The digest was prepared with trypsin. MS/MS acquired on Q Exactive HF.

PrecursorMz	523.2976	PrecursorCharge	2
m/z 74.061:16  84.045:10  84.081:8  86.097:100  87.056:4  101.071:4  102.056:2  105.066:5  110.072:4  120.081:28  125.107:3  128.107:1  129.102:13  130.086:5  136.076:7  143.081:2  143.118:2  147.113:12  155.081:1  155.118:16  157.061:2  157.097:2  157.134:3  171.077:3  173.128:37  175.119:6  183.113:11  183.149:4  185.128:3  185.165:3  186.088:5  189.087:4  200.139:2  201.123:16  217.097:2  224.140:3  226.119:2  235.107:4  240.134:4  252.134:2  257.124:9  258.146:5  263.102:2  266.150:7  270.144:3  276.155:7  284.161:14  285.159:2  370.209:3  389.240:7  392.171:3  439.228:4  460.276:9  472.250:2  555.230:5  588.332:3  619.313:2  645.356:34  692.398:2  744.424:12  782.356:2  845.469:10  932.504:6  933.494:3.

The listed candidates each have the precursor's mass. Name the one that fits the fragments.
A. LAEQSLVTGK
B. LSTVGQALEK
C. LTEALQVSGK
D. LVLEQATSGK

B fits best. Ion matches (b and y): 3 for A, 10 for B, 2 for C and 2 for D.

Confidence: 99%
Labelled peaks: 74.061 [immonium T], 84.045 [immonium E-18], 84.081 [immonium K-17], 86.097 [immonium L/I], 101.071 [immonium Q], 102.056 [immonium E], 129.102 [y1-18], 130.086 [y1-17], 147.113 [y1], 157.097 [internal VG], 157.134 [internal AL-28], 171.077 [internal ST-18], 173.128 [a2], 183.113 [b2-18], 185.128 [internal AL], 186.088 [internal GQ], 189.087 [internal ST], 201.123 [b2], 257.124 [internal GQA], 258.146 [y2-18], 276.155 [y2], 284.161 [b3-18], 370.209 [internal GQAL], 389.240 [y3], 460.276 [y4], 588.332 [y5], 645.356 [y6], 744.424 [y7], 845.469 [y8], 932.504 [y9]